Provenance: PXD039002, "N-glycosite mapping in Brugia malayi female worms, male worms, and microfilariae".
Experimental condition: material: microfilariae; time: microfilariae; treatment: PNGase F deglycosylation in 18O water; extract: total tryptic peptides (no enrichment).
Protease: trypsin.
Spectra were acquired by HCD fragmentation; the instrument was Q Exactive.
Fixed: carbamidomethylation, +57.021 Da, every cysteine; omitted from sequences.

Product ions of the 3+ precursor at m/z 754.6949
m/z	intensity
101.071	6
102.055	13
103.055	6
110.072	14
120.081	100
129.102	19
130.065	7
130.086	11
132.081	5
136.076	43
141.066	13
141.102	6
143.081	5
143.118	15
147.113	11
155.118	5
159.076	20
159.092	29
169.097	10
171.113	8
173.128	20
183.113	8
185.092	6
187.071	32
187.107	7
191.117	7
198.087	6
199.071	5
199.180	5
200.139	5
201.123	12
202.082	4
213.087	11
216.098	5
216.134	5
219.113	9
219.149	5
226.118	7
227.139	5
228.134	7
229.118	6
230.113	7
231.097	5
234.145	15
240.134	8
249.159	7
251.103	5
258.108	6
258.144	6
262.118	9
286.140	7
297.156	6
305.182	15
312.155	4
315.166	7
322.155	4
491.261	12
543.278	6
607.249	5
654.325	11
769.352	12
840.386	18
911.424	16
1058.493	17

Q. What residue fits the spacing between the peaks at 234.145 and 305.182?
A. Gap of 71.037 observed, consistent with residue mass 71.037 for alanine (A).

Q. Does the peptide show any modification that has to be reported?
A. Modifications to report: none.

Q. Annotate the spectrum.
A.
- y1, 147.11
- y2, 234.15
- y3, 305.18
- y4, 491.26
- y5, 654.33
- y6, 769.35
- y7, 840.39
- y8, 911.42
- y9, 1058.49
- b2, 187.07
- b3, 286.14
- b6, 543.28
- y1-H2O, 129.10
- y1-NH3, 130.09
- y2-H2O, 216.13
- a2, 159.08
- a3, 258.14
- internal AA, 143.08
- internal GI-CO, 143.12
- internal VS-H2O, 169.10
- internal GI, 171.11
- internal VS, 187.11
- internal FA-CO, 191.12
- internal NT-H2O, 198.09
- internal EV-CO, 201.12
- internal TE-H2O, 213.09
- internal NT, 216.10
- internal FA, 219.11
- internal GIG, 228.13
- internal EV, 229.12
- internal TE, 231.10
- internal AAD, 258.11
- internal FN, 262.12
- internal SGIG, 315.17
- E immonium, 102.06
- F immonium, 120.08
- Y immonium, 136.08
- W immonium, 159.09

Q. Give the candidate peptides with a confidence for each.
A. GEVSGIGIFNTEFAADYWASK
Confidence in the match: 0.99

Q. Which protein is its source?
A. Endochitinase (P29030), residues 235 to 255; it is shared, with other genes numbering 2.

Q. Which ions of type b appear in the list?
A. b2, b3 and b6.

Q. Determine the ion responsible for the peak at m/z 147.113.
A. That peak, m/z 147.113, is y1: the last residue (K), charge 1+.

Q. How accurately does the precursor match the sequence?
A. Calc. m/z 754.6953, error -0.5 ppm.